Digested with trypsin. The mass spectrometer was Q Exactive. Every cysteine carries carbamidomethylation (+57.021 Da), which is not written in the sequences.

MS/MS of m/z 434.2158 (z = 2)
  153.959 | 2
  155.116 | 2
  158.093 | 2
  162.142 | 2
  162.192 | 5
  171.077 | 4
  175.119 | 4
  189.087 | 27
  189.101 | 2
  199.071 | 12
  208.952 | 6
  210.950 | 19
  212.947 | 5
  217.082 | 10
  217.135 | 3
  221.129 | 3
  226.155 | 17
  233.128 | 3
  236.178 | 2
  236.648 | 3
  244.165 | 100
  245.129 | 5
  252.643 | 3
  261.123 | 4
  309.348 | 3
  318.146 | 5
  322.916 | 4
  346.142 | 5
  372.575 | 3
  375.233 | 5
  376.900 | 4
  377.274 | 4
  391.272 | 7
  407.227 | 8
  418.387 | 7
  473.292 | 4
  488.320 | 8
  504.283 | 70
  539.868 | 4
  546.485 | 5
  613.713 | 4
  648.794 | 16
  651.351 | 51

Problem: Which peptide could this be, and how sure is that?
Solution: DTFPYPK, probability 0.90

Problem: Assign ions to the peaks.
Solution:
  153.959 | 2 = n/a
  155.116 | 2 = n/a
  158.093 | 2 = n/a
  162.142 | 2 = n/a
  162.192 | 5 = n/a
  171.077 | 4 = n/a
  175.119 | 4 = n/a
  189.087 | 27 = a2
  189.101 | 2 = n/a
  199.071 | 12 = b2-H2O
  208.952 | 6 = n/a
  210.950 | 19 = n/a
  212.947 | 5 = n/a
  217.082 | 10 = b2
  217.135 | 3 = int(FP-CO)
  221.129 | 3 = n/a
  226.155 | 17 = y2-H2O
  233.128 | 3 = int(PY-CO)
  236.178 | 2 = n/a
  236.648 | 3 = n/a
  244.165 | 100 = y2
  245.129 | 5 = int(FP)
  252.643 | 3 = y4(2+)
  261.123 | 4 = int(PY)
  309.348 | 3 = n/a
  318.146 | 5 = n/a
  322.916 | 4 = n/a
  346.142 | 5 = b3-H2O
  372.575 | 3 = n/a
  375.233 | 5 = n/a
  376.900 | 4 = n/a
  377.274 | 4 = n/a
  391.272 | 7 = n/a
  407.227 | 8 = y3
  418.387 | 7 = n/a
  473.292 | 4 = n/a
  488.320 | 8 = n/a
  504.283 | 70 = y4
  539.868 | 4 = n/a
  546.485 | 5 = n/a
  613.713 | 4 = n/a
  648.794 | 16 = n/a
  651.351 | 51 = y5

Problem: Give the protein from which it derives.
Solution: Centrosomal protein of 170 kDa protein B-like isoform X1 (LOC113121268, A0A6P6RNZ2, Carassius auratus), residues 1083 to 1089; number of other genes with the same peptide: 1.